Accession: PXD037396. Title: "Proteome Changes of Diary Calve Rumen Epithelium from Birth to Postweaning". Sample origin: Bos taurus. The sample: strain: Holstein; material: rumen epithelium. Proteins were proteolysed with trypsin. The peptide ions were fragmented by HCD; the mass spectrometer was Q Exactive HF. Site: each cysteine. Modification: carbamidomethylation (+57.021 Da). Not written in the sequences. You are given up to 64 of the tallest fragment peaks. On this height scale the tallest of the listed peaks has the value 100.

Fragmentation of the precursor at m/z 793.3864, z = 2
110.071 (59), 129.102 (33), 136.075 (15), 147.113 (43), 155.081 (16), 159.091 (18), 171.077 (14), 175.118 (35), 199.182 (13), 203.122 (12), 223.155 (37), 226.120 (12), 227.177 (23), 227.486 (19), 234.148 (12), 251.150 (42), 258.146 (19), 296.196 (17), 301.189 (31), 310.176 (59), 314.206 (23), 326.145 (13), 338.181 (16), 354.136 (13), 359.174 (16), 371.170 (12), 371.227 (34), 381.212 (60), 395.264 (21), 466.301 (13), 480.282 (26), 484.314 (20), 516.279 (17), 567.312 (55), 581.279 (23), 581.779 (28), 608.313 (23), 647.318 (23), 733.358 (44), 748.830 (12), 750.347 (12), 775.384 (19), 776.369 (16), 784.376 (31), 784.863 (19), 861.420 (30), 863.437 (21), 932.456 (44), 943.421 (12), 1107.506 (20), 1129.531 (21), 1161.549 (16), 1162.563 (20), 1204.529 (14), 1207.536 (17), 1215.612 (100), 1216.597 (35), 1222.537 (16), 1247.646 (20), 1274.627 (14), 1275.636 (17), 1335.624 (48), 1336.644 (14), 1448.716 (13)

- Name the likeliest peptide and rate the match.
  HLIDEMDLNSDRK [0.98]

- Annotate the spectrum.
  147.113 y1, 1107.506 y9, 1222.537 y10, 1335.624 y11, 1448.716 y12, 251.150 b2, 129.102 y1-H2O, 1204.529 y10-H2O, 223.155 a2, 784.376 precursor-H2O^2, 110.071 immonium H

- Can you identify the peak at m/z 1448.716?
  Ion y12 is the peak at m/z 1448.716: the last 12 residues (LIDEMDLNSDRK), charge 1+.